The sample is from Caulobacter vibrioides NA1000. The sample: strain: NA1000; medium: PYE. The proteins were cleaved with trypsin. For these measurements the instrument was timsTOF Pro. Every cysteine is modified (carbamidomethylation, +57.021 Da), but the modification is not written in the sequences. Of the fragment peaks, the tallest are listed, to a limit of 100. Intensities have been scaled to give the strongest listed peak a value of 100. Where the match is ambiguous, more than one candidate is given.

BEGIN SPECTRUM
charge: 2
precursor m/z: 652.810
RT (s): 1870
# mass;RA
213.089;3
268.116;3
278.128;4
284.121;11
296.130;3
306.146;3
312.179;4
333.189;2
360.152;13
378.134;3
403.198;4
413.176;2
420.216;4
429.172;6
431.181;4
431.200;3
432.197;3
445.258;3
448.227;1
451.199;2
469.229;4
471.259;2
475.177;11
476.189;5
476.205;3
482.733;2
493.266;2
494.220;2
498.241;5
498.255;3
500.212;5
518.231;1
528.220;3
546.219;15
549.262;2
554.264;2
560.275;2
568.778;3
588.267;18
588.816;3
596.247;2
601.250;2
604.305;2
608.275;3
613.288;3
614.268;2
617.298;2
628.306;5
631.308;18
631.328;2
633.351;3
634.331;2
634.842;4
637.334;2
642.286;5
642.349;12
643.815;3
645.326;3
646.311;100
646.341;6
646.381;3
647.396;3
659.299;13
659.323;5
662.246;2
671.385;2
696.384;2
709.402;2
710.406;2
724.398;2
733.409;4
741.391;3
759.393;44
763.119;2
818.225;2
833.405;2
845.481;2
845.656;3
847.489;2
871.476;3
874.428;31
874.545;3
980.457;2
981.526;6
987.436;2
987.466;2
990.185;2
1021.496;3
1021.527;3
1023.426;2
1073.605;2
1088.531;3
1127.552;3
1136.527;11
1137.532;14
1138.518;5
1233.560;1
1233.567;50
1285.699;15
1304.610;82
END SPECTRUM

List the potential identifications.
{"APDFDLPTDTGR": "confident, 99%"}

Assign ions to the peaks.
333.189 [y3] | 549.262 [y5] | 646.311 [y6] | 759.393 [y7] | 874.428 [y8] | 1021.496 [y9] | 1136.527 [y10] | 1233.567 [y11] | 617.298 [y11^2+] | 284.121 [b3] | 431.200 [b4] | 546.219 [b5] | 659.299 [b6] | 431.181 [y4-17] | 628.306 [y6-18] | 741.391 [y7-18] | 608.275 [y11-18^2+] | 413.176 [b4-18] | 403.198 [a4] | 631.308 [a6] | 643.815 [prec-18^2+] | 1304.610 [prec] | 213.089 [PD internal] | 360.152 [PDF internal] | 588.267 [PDFDL internal] | 1137.532 [y10 isotope]

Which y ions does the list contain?
y3, y5, y6, y7, y8, y9, y10 and y11.

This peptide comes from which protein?
thioredoxin-dependent peroxiredoxin (CCNA_01947, A0A0H3CAR2), residues 8 to 19.

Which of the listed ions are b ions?
b3, b4, b5 and b6.

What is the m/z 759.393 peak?
m/z 759.393: y7, the last 7 residues (LPTDTGR), charge 1+.